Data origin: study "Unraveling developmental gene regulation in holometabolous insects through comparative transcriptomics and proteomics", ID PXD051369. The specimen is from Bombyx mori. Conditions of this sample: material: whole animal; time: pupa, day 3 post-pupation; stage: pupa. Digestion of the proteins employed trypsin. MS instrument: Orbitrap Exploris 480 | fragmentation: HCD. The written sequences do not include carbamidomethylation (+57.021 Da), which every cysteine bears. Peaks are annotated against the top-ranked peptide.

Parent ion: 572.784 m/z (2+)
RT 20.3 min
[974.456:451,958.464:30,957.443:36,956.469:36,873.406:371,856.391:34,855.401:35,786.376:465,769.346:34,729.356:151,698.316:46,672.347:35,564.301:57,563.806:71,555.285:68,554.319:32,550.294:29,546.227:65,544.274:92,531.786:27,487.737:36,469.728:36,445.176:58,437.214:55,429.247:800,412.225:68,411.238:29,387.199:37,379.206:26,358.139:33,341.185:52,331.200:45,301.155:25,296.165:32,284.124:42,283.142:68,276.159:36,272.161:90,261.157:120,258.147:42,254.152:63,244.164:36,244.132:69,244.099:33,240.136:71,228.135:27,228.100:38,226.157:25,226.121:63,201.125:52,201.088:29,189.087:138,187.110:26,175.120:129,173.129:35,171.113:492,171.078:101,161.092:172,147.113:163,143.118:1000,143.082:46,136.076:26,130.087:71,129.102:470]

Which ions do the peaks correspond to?
143.118 is a(2)+; 429.247 is y(4)+; 171.113 is b(2)+; 129.102 is y(1)-H2O+; 786.376 is y(8)+; 974.456 is y(10)+; 873.406 is y(9)+; 161.092 is int. TS-CO; 147.113 is y(1)+; 729.356 is y(7)+; 189.087 is int. TS; 261.157 is y(2)+; 171.078 is int. TS-H2O; 544.274 is y(5)+; 272.161 is b(3)+; 130.087 is y(1)-NH3+; 244.132 is y(2)-NH3+; 283.142 is int. PAN; 254.152 is b(3)-H2O+; 201.125 is int. VT; 341.185 is b(4)-H2O+; 698.316 is b(8)-H2O+; 284.124 is int. DPA; 487.737 is y(10)++; 244.164 is a(3)+; 855.401 is y(9)-H2O+; 173.129 is int. VT-CO; 769.346 is y(8)-NH3+; 358.139 is int. GGQD; 411.238 is y(4)-H2O+

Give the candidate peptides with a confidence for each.
AVTSGGQDPANK (0.99)

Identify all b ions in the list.
b2 and b3.

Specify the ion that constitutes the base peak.
m/z 143.118 is identified as a(2)+, representing the first 2 residues (AV), charge 1+, minus CO.

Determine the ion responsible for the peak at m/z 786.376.
Assignment for m/z 786.376: y(8)+, i.e. the last 8 residues (GGQDPANK), charge 1+.

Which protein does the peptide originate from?
Phenylalanine--tRNA ligase beta subunit (FRSB, E0D4V7), residues 381 to 392.